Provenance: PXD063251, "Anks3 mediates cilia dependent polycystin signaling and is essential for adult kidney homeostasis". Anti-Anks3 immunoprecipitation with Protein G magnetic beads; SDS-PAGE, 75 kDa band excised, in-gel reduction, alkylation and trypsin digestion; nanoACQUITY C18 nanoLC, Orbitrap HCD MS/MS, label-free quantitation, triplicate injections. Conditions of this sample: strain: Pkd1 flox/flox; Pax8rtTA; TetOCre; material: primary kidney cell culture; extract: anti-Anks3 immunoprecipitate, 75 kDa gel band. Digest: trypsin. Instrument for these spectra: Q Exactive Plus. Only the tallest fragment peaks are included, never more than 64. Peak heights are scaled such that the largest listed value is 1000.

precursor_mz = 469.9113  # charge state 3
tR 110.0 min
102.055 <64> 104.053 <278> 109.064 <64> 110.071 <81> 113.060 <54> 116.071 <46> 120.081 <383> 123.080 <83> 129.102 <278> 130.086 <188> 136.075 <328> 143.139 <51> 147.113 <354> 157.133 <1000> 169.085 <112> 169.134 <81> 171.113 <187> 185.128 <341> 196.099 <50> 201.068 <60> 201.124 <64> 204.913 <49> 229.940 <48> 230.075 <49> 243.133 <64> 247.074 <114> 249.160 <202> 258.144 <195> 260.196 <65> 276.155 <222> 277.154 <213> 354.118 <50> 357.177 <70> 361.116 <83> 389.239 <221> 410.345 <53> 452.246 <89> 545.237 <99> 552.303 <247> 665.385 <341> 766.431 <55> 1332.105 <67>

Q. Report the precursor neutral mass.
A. By the relation M = (m/z − 1.00728) × 3, M is 1406.712 Da.

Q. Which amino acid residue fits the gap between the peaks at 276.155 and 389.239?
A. Delta = 113.084; match: leucine or isoleucine (L/I) (residue mass 113.084).

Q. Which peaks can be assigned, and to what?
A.
  147.113 y1
  276.155 y2
  389.239 y3
  552.303 y4
  665.385 y5
  766.431 y6
  185.128 b2
  545.237 b5
  129.102 y1-H2O
  130.086 y1-NH3
  258.144 y2-H2O
  157.133 a2
  230.075 int(DN)
  243.133 int(LE)
  247.074 int(MD)
  249.160 int(LY-CO)
  277.154 int(LY)
  361.116 int(MDN)
  102.055 immonium E
  104.053 immonium M
  136.075 immonium Y

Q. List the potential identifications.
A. ALMDNPTLYLEK (99%)